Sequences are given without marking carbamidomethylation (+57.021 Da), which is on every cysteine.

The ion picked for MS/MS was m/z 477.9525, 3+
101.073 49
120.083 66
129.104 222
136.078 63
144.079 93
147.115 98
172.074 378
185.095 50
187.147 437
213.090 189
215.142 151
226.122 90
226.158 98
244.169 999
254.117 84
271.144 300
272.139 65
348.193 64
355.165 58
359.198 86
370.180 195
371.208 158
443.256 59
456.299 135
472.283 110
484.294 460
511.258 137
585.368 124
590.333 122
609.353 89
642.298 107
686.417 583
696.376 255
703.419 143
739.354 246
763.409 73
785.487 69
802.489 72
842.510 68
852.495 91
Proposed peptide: TLTADKVILSTGGR, 90%
Error: +18.4 ppm | Explained intensity: 17% | Backbone bonds with an ion: 4 of 13 | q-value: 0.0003 | Observed mass: 1430.836 Da | Residues whose order the peaks leave open: T1-L2, T3-K6, L9-R14
What each peak is:
- y6, 590.33
- y7 +I, 703.42
- y8 +V, 802.49
- y12^2+, 609.35
- b2 +TL, 215.14
- b8, 842.51
- y3-NH3, 272.14
- a2, 187.15
Likely co-fragmented peptide: NGVTLIDPK (2+), giving y1 147.12, b2 172.07, y2 244.17, b3 271.14, y3 359.20, y4 472.28, y5 585.37, y6 686.42, y7 785.49

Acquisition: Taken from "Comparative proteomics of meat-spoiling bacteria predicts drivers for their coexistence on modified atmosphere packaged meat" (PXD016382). Sample conditions: material: bacterial cells; medium: meat simulation medium; time: exponential growth phase. Peptides were produced with trypsin as the protease. Measured on Q Exactive HF-X (HCD).